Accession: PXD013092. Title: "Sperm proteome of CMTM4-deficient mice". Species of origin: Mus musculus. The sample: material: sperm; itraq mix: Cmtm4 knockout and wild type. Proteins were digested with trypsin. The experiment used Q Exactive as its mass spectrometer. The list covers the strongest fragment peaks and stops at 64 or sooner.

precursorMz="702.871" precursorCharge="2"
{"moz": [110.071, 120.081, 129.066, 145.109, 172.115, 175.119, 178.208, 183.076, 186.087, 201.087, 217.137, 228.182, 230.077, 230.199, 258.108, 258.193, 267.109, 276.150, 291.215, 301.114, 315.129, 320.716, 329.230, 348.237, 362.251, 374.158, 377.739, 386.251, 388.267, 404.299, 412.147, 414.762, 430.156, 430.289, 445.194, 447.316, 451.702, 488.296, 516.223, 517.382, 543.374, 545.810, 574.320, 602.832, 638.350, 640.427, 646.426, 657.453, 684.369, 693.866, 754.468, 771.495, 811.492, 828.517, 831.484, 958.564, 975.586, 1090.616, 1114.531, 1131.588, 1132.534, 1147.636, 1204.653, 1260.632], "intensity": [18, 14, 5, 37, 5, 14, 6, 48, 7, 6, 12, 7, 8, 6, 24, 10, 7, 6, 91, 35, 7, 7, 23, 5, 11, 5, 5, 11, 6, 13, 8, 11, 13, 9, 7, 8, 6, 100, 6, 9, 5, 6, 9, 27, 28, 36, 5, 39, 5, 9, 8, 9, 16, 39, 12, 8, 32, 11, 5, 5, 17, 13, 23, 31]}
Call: [Acetyl]-SAGGDFGNPLRK[iTRAQ4plex] (99%)
Modifications: acetylation on the N-terminus and an iTRAQ 4-plex tag on K12
Share of listed intensity explained: 73%
Bond coverage: 10 of 11
Measured neutral mass: 1403.727 Da
Peak labels:
mz,ion
291.215,y1
447.316,y2
657.453,y4
771.495,y5
828.517,y6
414.762,y6++
975.586,y7
488.296,y7++
1090.616,y8
545.810,y8++
1147.636,y9
574.320,y9++
1204.653,y10
602.832,y10++
638.350,y11++
201.087,b2
258.108,b3
315.129,b4
430.156,b5
1114.531,b11
430.289,y2-NH3
543.374,y3-NH3
640.427,y4-NH3
754.468,y5-NH3
811.492,y6-NH3
958.564,y7-NH3
183.076,b2-H2O
412.147,b5-H2O
693.866,prec-H2O++
129.066,internal-AG
186.087,internal-AGG
230.077,internal-GGD
301.114,internal-AGGD
120.081,imm F
145.109,intact tag